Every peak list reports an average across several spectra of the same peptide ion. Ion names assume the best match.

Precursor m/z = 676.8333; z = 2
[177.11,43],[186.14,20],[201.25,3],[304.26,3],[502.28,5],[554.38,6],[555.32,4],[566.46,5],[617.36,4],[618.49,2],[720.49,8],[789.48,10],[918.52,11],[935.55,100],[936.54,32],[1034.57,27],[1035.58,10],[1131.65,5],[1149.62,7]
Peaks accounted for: 935.55: y8; 1034.57: y9 +V; 554.38: y5-H2O; 789.48: y7-NH3; 1131.65: y10-NH3; 617.36: b6-NH3; 177.11: a2; 918.52: b9-NH3 or y8-NH3; 936.54: y8 iso1; 1035.58: y9 iso1
Possible identities:
- GFNVESFGPDRK (low, 60%)
- anything else (low, 40%)

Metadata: Sample origin: Zea mays. Dissociation method: HCD. Low-resolution MS/MS; allow 0.5 m/z on fragment masses.